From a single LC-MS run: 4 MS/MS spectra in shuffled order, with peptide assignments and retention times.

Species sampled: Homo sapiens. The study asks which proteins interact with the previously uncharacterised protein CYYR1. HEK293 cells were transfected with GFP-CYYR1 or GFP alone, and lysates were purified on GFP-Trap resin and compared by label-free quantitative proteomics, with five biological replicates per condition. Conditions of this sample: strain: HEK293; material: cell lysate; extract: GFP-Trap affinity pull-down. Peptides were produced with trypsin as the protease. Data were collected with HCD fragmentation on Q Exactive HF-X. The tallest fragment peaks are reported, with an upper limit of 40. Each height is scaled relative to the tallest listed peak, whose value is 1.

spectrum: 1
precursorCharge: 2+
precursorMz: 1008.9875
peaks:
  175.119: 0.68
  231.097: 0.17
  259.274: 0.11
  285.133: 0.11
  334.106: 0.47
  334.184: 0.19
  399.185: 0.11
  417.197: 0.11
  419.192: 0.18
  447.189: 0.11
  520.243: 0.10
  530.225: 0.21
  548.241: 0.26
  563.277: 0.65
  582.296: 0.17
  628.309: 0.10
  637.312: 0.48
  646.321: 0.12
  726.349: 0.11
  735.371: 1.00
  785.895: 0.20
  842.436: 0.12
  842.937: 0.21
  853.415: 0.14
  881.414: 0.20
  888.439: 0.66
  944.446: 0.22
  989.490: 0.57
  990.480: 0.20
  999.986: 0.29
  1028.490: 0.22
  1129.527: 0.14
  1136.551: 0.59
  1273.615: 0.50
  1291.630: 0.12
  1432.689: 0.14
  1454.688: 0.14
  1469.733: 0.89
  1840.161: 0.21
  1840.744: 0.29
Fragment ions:
ion	m/z
y1 +R	175.119
y5	563.277
y8 +PLD	888.439
y9 +T	989.490
y10 +F	1136.551
y11 +H	1273.615
y11++	637.312
y13 +PV	1469.733
y13++	735.371
y14++ +T	785.895
y15++ +L	842.436
b3 +MSD	334.106
b4 +L	447.189
b5 +T	548.241
b8 +PVH	881.414
b9 +F	1028.490
b10 +T	1129.527
b13 +PLD	1454.688
y11-H2O++	628.309
b5-H2O	530.225
b7-H2O	726.349
a4	419.192
a5	520.243
precursor-H2O++	999.986
internal HF	285.133
internal PVH	334.184
internal SDLT	417.197
y15++ 13C	842.937
Possible sequences:
  MSDLTPVHFTPLDSSVDR, probability 0.99
Retention time: 66.3 min

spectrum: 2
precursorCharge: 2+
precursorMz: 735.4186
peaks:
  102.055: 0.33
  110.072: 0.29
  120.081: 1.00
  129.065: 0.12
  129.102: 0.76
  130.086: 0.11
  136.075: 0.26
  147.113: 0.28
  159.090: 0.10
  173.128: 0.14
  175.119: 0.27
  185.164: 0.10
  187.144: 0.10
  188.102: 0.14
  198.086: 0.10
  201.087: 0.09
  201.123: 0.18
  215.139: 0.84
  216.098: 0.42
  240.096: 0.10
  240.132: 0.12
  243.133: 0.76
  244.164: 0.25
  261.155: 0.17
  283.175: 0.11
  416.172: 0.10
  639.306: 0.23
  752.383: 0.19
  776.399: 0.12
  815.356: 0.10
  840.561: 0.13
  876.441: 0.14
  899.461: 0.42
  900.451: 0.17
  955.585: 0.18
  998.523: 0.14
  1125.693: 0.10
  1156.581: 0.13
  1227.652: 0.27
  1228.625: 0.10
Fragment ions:
ion	m/z
y1 +K	147.113
y2 +P	244.164
y7	840.561
y8 +D	955.585
y10 +AV	1125.693
b2 +NT	216.098
b4 +EA	416.172
y1-H2O	129.102
y1-NH3	130.086
b2-H2O	198.086
a2	188.102
imm. E	102.055
Possible sequences:
  NTEAVDLITRLPK, probability 0.99
Retention time: 58.6 min

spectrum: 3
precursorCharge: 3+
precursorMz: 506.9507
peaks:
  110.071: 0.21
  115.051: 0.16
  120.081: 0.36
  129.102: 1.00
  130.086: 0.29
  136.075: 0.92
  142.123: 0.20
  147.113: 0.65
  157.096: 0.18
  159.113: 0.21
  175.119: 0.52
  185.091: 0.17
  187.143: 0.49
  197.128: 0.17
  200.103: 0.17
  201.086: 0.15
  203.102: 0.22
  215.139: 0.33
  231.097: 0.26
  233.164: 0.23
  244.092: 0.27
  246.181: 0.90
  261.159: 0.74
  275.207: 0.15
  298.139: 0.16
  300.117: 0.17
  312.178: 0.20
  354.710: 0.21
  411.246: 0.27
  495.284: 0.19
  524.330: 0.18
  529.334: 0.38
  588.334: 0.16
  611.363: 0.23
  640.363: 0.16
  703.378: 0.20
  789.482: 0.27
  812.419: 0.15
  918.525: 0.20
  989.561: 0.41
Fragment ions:
ion	m/z
y1 +K	147.113
y2 +K	275.207
y7	789.482
y8 +E	918.525
y9 +A	989.561
y9++	495.284
y11++ +SV	588.334
y13++ +TE	703.378
b2 +IT	215.139
y1-H2O	129.102
y1-NH3	130.086
b2-H2O	197.128
a2	187.143
Possible sequences:
  ITESVAETAQTIKK, probability 0.99
Retention time: 32.4 min

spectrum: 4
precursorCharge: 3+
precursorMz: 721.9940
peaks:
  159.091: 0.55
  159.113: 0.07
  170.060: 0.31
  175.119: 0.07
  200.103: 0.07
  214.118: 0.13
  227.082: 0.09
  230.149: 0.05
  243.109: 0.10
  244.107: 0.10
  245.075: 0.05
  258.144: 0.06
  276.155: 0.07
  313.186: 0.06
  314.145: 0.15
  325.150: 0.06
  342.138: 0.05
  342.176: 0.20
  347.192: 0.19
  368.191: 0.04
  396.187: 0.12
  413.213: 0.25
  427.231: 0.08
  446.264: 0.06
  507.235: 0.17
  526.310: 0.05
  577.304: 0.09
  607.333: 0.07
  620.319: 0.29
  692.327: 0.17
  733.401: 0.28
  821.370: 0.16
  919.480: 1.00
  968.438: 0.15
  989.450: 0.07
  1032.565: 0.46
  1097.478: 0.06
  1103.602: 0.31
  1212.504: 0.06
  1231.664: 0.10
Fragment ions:
ion	m/z
y2 +EK	276.155
y3 +A	347.192
y4 +V	446.264
y5 +M	577.304
y6 +D	692.327
y7 +E	821.370
y8 +F	968.438
y9 +E	1097.478
y10 +D	1212.504
y17++	989.450
b2 +WG	244.107
b5 +FTK	620.319
y2-H2O	258.144
imm. W	159.091
Possible sequences:
  WGFTKFNADEFEDMVAEK, probability 0.99
Probably mixed in: VNQAIWLLCTGAR (2+), giving y1 175.119, b2 214.118, b3 342.176, b4 413.213, y5 507.235, y7 733.401, y8 919.480, y9 1032.565, y10 1103.602, y11 1231.664
Retention time: 78.9 min